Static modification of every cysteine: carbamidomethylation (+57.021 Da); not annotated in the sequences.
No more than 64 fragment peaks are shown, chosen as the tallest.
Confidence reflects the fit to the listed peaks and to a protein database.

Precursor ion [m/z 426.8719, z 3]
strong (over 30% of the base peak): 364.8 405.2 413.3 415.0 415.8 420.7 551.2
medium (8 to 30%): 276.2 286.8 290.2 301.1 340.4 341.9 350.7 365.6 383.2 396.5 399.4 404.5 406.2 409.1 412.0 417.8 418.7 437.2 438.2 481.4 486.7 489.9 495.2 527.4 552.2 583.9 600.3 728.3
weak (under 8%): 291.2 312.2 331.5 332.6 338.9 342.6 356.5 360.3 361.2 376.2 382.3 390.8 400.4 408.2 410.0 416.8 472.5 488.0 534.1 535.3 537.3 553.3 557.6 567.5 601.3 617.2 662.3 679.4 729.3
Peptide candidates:
  YHWLQNFDR [secure]
Modifications: none
Molecular formula: C60H79N17O15
Precursor mass error: -0.2 ppm
Explained intensity: 36%
Cleavages seen: 5 of 8
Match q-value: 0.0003
Organism: Ceratopteris richardii
Residues whose order the peaks leave open: Y1-H2, W3-L4, D8-R9
Fragment assignments: 276.2 = y(4) 2+; 290.2 = y(2); 301.1 = b(2); 340.4 = y(5) 2+; 364.8 = b(5) 2+; 437.2 = y(3); 438.2 = y(3) 13C; 489.9 = y(7) 2+; 495.2 = b(7) 2+; 551.2 = y(4); 552.2 = y(4) 13C; 600.3 = b(4); 601.3 = b(4) 13C; 679.4 = y(5); 728.3 = b(5); 729.3 = b(5) 13C

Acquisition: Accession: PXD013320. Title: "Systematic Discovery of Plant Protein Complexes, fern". Biological source: Ceratopteris richardii. The proteins underwent trypsin digestion. Which instrument? Orbitrap Fusion. Expect fragment mass errors of up to 0.5 m/z.